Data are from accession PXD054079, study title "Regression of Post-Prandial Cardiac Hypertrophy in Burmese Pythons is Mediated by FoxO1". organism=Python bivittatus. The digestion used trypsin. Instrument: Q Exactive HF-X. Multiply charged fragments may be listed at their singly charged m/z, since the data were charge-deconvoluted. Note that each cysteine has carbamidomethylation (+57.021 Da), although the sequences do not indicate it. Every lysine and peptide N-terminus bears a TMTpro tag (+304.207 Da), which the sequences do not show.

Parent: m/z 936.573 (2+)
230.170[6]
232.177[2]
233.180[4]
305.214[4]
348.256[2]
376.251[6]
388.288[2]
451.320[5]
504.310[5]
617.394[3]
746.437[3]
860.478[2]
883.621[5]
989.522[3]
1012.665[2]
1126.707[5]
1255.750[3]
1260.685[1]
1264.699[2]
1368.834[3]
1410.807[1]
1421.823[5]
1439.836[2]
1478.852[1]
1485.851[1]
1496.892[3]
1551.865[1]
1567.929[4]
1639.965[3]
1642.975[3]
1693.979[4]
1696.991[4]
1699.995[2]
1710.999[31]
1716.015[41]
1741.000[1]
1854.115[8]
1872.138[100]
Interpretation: AQLENEKK
Assignment confidence: near certain, 99%
Chemical formula: C64[13C]21H145N15[15N]6O24 | Calculated monoisotopic mass: 1871.1298 Da | Share of listed intensity explained: 56% | Cleavages seen: 7 of 7 | Protein: Radixin isoform X1 (RDX, A0A9F2QYL4) | Residues: 321-328 | Organism: Python bivittatus | Observed mass: 1871.131 Da
Explained peaks:
451.32,y1
883.62,y2
1012.67,y3
1126.71,y4
1255.75,y5
1368.83,y6
1496.89,y7
376.25,b1
504.31,b2
617.39,b3
746.44,b4
860.48,b5
989.52,b6
1421.82,b7
348.26,a1
1872.14,prec
305.21,intact tag